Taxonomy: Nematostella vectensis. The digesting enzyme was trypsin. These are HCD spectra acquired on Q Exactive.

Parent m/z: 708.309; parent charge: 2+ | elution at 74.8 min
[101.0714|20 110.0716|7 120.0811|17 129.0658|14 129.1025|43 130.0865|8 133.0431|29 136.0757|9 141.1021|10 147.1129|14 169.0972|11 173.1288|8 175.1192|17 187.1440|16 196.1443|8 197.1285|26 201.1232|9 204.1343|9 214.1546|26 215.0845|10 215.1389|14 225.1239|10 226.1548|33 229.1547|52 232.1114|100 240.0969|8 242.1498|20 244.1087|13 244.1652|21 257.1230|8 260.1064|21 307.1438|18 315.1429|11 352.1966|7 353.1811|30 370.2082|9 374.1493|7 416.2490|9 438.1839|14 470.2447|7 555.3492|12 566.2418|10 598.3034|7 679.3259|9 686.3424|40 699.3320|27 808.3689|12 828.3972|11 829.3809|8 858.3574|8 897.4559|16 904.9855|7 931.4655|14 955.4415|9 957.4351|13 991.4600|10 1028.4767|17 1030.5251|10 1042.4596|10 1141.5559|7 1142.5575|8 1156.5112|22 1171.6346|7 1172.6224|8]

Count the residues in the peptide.
It contains 11 residues.

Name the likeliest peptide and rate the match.
1. C[Carbamidomethyl]VNSFELQMC[Carbamidomethyl]K (confident, 99%)

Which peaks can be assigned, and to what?
y1 = 147.1129, y2 = 307.1438, y3 = 438.1839, y4 = 566.2418, y5 = 679.3259, y6 = 808.3689, y7 = 955.4415, y9 = 1156.5112, b2 = 260.1064, b3 = 374.1493, y1-H2O = 129.1025, y1-NH3 = 130.0865, a1 = 133.0431, a2 = 232.1114, immonium Q = 101.0714, immonium F = 120.0811